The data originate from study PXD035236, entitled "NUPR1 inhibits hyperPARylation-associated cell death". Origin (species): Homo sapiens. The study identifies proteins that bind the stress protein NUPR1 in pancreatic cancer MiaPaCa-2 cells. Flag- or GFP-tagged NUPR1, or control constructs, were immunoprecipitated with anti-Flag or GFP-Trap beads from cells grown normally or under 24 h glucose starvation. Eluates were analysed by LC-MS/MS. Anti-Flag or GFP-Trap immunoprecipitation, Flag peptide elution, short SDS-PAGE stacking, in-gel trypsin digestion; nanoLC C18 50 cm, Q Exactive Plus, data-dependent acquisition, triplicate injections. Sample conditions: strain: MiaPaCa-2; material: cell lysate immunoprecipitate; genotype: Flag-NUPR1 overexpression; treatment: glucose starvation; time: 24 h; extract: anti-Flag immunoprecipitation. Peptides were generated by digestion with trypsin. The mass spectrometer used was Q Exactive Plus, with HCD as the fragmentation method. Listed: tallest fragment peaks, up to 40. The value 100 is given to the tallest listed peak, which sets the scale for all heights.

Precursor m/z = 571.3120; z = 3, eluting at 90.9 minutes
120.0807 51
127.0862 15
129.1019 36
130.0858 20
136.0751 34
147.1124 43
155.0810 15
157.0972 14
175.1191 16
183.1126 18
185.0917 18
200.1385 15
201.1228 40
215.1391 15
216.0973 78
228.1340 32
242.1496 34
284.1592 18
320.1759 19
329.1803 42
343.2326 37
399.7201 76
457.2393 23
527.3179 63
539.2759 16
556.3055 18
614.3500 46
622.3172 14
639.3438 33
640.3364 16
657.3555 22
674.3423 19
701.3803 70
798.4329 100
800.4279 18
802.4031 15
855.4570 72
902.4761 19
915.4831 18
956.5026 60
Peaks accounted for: internal GP-CO (127.09); y1-H2O (129.10); y1-NH3 (130.09); y1 (147.11); internal GP (155.08); internal PS-CO (157.10); internal VT-H2O (183.11); internal PS (185.09); internal NI-CO (200.14); internal VT (201.12); b2 (216.10); internal NI (228.13); internal IQ (242.15); internal SPV (284.16); b3 (329.18); y3 (343.23); y8(2+) (399.72); b4 (457.24); y5 (527.32); b5-NH3 (539.28); b5 (556.31); y6 (614.35); b6-H2O (639.34); b6 (657.36); y7 (701.38); y8 (798.43); y9 (855.46); y10 (956.50)
Leading candidate: TNIQVTVTGPSSPSPVK, near certain
Mods: none; Elemental formula: C74H126N20O26; Precursor mass error: -0.6 ppm; Intensity explained: 81%; Bond coverage: 13 of 16; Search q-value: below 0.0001; Protein: CD109 antigen (CD109, Q6YHK3); Protein positions: 1203-1219; Protein's organism: Homo sapiens